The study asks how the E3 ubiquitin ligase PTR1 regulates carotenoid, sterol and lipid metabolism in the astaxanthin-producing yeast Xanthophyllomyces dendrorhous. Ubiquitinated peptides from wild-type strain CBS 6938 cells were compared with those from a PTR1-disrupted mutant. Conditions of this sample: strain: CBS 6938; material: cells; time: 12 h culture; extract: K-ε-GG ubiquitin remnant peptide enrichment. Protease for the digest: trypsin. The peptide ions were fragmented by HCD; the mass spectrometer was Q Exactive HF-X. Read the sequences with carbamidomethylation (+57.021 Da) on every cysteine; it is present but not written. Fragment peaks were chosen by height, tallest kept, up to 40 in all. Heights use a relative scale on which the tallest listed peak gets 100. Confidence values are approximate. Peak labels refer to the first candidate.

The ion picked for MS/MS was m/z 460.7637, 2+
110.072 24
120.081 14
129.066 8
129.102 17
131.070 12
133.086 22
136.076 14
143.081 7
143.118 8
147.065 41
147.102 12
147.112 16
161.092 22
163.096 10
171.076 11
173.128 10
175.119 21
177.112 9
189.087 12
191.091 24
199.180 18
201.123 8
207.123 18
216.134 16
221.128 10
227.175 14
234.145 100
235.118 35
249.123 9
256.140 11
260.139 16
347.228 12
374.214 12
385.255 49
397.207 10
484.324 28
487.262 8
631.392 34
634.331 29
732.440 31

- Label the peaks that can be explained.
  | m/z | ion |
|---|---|
| 175.119 | y1 |
| 385.255 | y3 |
| 484.324 | y4 |
| 631.392 | y5 |
| 732.440 | y6 |
| 189.087 | b2 |
| 171.076 | b2-H2O |
| 161.092 | a2 |
| 120.081 | imm F |

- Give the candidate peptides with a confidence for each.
  1. TSTFVPLR, 99%

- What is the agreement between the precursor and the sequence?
  Calc. m/z 460.7636, error +0.1 ppm.

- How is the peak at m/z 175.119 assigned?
  What appears at m/z 175.119 is y1, namely the last residue (R), charge 1+.

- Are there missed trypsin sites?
  No missed cleavages.

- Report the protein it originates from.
  Kinesin-like protein (A0A0F7SG36), residues 368 to 375.